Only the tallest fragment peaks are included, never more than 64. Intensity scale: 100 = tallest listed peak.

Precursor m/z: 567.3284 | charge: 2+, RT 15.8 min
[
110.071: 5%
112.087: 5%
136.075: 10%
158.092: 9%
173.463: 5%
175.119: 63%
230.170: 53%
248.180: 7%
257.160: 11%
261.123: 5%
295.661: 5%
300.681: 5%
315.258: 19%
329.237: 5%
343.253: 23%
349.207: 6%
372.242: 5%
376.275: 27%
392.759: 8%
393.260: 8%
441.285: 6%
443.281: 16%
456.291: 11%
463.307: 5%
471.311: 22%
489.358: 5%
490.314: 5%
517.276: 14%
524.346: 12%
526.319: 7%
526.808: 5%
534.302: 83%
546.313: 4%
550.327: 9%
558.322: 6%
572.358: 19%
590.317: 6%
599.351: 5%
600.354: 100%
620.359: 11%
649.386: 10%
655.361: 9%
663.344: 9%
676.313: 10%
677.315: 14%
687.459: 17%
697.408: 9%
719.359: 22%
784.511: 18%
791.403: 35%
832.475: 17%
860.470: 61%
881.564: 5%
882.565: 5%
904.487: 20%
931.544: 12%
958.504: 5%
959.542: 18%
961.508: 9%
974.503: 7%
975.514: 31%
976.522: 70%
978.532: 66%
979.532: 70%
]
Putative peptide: (tmt)-IQEPYVR (confidence 0.99)
Monoisotopic mass: 1132.6443 Da | Backbone bonds with an ion: 6 of 6 | From protein: Putative bud site selection protein (CTHT_0059130, G0SD67) | Position in protein: 331-337 | Residues whose order the peaks leave open: none
Fragment assignments: 175.12 -> y1; 534.30 -> y4; 663.34 -> y5; 791.40 -> y6; 343.25 -> b1; 471.31 -> b2; 600.35 -> b3; 697.41 -> b4; 860.47 -> b5; 959.54 -> b6; 158.09 -> y1-NH3; 257.16 -> y2-NH3; 517.28 -> y4-NH3; 315.26 -> a1; 572.36 -> a3; 832.48 -> a5; 931.54 -> a6; 558.32 -> precursor-H2O^2; 261.12 -> internal-PY; 112.09 -> imm(R-NH3); 136.08 -> imm(Y); 230.17 -> intact tag

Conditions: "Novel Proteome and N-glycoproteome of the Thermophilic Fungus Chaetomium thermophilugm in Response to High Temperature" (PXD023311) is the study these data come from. Sampled organism(s): Thermochaetoides thermophila. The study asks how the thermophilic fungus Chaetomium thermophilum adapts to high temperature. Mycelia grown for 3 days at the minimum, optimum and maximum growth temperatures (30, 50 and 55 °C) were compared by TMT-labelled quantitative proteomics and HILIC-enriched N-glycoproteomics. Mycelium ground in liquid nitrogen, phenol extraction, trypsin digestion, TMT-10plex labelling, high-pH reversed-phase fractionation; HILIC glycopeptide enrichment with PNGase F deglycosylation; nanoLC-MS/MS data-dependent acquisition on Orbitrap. Sample conditions: strain: CGMCC 3.17990; material: mycelium; medium: CCM medium; time: 3 days growth; temperature: 30, 50 and 55 °C mixed in one TMT set; fraction: 2. Enzyme: trypsin. Fragmentation was carried out by HCD, with Q Exactive Plus as the instrument.